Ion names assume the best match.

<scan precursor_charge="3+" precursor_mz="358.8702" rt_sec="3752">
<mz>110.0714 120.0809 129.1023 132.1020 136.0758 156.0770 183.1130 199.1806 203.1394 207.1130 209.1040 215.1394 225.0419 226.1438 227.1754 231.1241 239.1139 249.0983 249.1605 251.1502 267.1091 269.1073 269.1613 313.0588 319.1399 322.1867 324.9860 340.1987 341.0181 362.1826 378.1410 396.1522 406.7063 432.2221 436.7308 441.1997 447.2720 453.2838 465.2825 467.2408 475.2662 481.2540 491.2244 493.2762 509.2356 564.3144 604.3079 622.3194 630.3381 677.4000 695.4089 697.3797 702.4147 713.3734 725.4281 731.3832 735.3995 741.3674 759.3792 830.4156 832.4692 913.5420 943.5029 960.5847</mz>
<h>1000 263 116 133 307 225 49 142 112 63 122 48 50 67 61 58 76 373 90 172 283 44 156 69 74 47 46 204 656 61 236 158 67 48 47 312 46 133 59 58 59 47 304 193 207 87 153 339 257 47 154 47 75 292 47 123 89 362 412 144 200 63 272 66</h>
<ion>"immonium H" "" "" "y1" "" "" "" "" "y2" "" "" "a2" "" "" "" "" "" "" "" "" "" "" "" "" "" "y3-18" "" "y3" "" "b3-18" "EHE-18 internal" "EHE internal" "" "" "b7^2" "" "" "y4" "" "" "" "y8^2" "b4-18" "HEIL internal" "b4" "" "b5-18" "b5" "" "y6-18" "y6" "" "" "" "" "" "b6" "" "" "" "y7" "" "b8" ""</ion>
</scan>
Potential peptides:
* IEHEILHAL, probability 99%
Modifications: none
Formula: C49H79N13O14
Precursor mass error: +1.7 ppm
Backbone bonds with an ion: 8 of 8
Protein match: Meprin A subunit alpha (MEP1A, Q16819)
Residues: 153-161
Protein's organism: Homo sapiens
Order taken from the database: none

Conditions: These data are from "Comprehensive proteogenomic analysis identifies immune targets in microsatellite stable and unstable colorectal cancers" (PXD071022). Sample: Homo sapiens. Sample details: material: primary tumor tissue (large intestine); clinical group: colorectal adenocarcinoma; extract: HLA class I peptides (W6/32 immunoprecipitation). The peptides were not produced by a protease digestion step. Instrument | Orbitrap Ascend.